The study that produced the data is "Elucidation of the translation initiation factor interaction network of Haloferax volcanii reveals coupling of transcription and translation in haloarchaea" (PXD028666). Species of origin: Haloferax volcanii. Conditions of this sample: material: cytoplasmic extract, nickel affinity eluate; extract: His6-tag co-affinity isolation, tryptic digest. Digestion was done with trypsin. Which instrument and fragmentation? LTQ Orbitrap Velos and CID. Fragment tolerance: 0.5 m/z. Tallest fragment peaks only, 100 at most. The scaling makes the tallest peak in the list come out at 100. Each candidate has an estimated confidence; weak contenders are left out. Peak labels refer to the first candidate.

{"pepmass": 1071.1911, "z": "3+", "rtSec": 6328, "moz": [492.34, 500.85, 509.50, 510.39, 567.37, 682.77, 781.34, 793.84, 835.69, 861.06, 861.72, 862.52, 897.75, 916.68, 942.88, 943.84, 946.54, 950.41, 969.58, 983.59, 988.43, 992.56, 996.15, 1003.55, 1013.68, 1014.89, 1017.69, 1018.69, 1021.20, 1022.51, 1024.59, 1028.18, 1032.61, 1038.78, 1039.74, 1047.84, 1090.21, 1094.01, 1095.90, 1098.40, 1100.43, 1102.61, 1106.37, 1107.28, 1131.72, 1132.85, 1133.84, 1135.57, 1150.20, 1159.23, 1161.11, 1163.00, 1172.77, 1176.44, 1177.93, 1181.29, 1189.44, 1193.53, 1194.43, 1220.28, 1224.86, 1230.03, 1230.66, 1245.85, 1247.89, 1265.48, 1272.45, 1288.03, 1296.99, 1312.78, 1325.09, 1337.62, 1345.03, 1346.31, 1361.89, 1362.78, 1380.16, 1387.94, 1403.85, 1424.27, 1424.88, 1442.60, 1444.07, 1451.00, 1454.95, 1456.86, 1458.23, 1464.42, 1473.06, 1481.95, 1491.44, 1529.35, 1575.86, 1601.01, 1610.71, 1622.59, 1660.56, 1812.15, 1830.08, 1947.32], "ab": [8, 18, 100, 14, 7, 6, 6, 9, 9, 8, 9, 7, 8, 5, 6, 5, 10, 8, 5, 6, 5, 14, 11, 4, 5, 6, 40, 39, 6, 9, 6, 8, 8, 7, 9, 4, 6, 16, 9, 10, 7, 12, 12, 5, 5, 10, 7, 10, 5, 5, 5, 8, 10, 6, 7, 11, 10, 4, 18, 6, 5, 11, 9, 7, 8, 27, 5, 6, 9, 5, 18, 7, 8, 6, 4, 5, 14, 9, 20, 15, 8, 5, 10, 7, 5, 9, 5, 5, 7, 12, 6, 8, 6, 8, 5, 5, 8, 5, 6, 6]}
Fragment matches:
  1017.69 y9
  509.50 y9^2
  1247.89 y11 +DD
  1362.78 y12 +D
  1024.59 y18^2
  1189.44 y21^2 +LES
  835.69 b8
  1098.40 b20^2
  1230.66 y11-NH3
  1403.85 b26-H2O^2
  1132.85 y20^2 or y10
Proposed sequence: HLDAALVDLESEATRIDDDDPQAGYLRGR (good, 90%)
Modifications: none
Chemical formula: C135H215N41O50
Error: -0.8 ppm
Order not fixed by the main ion series: H1-D8, L9-S11, E12-D17, P21-R29